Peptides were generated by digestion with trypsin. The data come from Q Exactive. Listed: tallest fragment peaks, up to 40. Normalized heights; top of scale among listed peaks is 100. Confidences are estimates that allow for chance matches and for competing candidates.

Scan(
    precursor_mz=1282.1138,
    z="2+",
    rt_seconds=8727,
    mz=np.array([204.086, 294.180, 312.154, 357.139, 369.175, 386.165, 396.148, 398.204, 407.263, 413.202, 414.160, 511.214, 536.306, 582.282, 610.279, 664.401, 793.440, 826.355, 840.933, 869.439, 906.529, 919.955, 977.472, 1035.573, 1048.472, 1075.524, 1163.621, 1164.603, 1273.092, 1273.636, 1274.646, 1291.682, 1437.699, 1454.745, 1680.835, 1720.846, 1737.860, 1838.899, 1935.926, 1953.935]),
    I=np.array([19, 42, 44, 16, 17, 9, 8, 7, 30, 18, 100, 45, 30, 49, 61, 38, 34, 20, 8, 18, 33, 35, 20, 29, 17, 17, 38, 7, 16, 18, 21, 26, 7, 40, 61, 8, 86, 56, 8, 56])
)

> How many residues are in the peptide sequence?
23 residues in total.

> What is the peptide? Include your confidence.
[Gln->pyro-Glu]-QTSGGPVDTGPEYQQELEKELFK (confidence 0.99)

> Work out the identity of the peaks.
m/z 414.16: b5
m/z 1737.86: y14
m/z 610.28: b7
m/z 1680.84: y13
m/z 1953.94: y16
m/z 1838.90: y15
m/z 582.28: a7
m/z 511.21: b6
m/z 312.15: int PVD
m/z 294.18: y2
m/z 1454.75: y11
m/z 1163.62: y9
m/z 664.40: y5
m/z 919.96: y15²⁺
m/z 793.44: y6
m/z 906.53: y7
m/z 536.31: y4
m/z 407.26: y3
m/z 1035.57: y8
m/z 1291.68: y10
m/z 1274.65: y10-NH3
m/z 826.36: b9
m/z 977.47: y16²⁺
m/z 413.20: int PVDT
m/z 869.44: y14²⁺
m/z 1075.52: y18²⁺
m/z 369.18: int GPVD
m/z 357.14: b4
m/z 1273.09: parent-H2O²⁺
m/z 386.17: a5
m/z 396.15: b5-H2O
m/z 1935.93: y16-H2O
m/z 840.93: y13²⁺
m/z 1720.85: y14-NH3

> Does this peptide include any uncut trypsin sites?
1 (after K19).